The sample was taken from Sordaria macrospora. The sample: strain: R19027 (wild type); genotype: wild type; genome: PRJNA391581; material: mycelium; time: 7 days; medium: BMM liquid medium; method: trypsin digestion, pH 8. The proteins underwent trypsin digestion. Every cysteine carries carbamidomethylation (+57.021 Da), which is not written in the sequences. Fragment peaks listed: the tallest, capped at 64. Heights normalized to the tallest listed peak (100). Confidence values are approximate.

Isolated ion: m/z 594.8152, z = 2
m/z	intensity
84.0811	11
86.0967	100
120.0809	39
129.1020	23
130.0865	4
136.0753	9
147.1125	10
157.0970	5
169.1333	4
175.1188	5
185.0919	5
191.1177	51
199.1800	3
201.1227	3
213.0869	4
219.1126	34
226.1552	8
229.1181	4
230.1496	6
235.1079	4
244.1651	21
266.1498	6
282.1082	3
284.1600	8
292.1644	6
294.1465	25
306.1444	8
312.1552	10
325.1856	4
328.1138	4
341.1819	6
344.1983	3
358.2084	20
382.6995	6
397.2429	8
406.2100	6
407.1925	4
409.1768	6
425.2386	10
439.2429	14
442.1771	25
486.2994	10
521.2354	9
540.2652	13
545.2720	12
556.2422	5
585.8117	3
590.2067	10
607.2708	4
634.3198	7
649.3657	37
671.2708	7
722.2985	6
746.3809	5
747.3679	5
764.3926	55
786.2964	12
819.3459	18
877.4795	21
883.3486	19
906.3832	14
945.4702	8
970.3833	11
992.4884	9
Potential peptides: {"(pyro)-QSILDYKNPK": "99%"}
Chemical formula: C54H85N13O17; Mass error: -2.3 ppm; Bond coverage: 7 of 9; From protein: histone deacetylase (SMACR_01503, A0A8S8ZF22); Position in protein: 467-476; Taxon: Sordaria macrospora
Labelled peaks: immonium K-17 at 84.0811 | immonium L/I at 86.0967 | y1-18 at 129.1020 | y1-17 at 130.0865 | immonium Y at 136.0753 | y1 at 147.1125 | internal SI at 201.1227 | y2-18 at 226.1552 | internal LD at 229.1181 | y2 at 244.1651 | a3 at 284.1600 | internal YK at 292.1644 | b3-18 at 294.1465 | b3 at 312.1552 | y5^2+ at 325.1856 | y3-17 at 341.1819 | y3 at 358.2084 | y6^2+ at 382.6995 | a4 at 397.2429 | internal YKN at 406.2100 | internal DYK at 407.1925 | b4 at 425.2386 | y7^2+ at 439.2429 | y4 at 486.2994 | internal DYKN at 521.2354 | b5 at 540.2652 | parent-18^2+ at 585.8117 | y5 at 649.3657 | y6-18 at 746.3809 | y6-17 at 747.3679 | y6 at 764.3926 | y7 at 877.4795 | b8 at 945.4702
Probable co-eluting peptide: AFSPDDFDM(ox)K, charge 2, m/z 594.75; its peaks: b2 at 219.1126 | b3 at 306.1444 | y3 at 409.1768 | y4 at 556.2422 | y5 at 671.2708 | y6 at 786.2964 | y7 at 883.3486 | y8 at 970.3833